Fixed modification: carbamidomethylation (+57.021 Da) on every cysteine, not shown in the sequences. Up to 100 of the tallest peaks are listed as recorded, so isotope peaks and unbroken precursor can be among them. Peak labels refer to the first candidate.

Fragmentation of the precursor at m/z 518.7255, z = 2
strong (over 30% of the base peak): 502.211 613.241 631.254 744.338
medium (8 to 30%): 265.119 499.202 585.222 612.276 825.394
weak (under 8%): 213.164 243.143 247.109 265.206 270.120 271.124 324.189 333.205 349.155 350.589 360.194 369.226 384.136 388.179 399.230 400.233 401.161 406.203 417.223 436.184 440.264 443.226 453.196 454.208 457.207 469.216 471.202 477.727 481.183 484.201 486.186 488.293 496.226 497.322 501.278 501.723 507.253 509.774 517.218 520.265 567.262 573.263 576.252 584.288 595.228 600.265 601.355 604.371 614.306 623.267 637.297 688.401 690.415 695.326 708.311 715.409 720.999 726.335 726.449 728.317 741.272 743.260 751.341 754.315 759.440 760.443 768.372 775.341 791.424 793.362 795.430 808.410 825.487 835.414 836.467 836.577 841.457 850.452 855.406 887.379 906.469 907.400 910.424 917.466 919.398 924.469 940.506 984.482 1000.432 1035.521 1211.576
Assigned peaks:
- y2, 270.120
- y3, 401.161
- y4, 502.211
- y5, 631.254
- y6, 744.338
- y7, 907.400
- y7^2, 454.208
- b3, 406.203
- y3-NH3, 384.136
- y4-H2O, 484.201
- y5-H2O, 613.241
- y6-H2O, 726.335
- a2, 265.119
- internal ETMH, 499.202
First choice: EYLETMHN, secure
Theoretical neutral mass: 1035.4331 Da | Protein's organism: Phytophthora nicotianae | Measured neutral mass: 1035.436 Da | Residues whose order the peaks leave open: H7-N8

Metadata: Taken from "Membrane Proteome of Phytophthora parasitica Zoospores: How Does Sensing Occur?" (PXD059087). The specimen is from Phytophthora nicotianae. Sample details: material: zoospore flagella membrane fraction; time: zoospore stage; medium: V8 liquid medium, then 2% water agar for 7 days, zoospores released in water; extract: membrane-enriched (Mem-PER), SDS-PAGE gel band in-gel tryptic digest. Proteolysis: trypsin. Instrument of acquisition: timsTOF Pro.